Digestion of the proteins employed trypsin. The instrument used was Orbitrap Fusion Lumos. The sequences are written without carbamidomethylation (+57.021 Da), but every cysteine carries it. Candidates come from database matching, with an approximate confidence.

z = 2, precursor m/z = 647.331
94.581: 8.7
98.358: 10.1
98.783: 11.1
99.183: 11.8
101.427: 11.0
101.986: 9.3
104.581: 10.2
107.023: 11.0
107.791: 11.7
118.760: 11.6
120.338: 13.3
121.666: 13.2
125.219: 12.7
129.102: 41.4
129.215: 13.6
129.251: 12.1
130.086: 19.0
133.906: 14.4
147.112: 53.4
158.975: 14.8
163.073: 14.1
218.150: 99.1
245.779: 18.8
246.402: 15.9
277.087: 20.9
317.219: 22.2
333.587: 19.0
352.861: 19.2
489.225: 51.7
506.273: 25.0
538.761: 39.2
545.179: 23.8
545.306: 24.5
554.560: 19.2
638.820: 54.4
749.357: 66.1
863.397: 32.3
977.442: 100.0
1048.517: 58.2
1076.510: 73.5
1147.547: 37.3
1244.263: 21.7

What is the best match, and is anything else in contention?
RVSYQDNNVAK
Reliability: very high, 99%
Other contenders: n/a

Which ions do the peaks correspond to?
* 129.102 = y1-H2O+
* 130.086 = y1-NH3+
* 147.112 = y1+
* 218.150 = y2+
* 317.219 = y3+
* 489.225 = b8++
* 506.273 = b4+
* 538.761 = b9++
* 545.306 = y5+
* 638.820 = precursor-NH3++
* 749.357 = b6+
* 863.397 = b7+
* 977.442 = b8+
* 1048.517 = a9+
* 1076.510 = b9+
* 1147.547 = b10+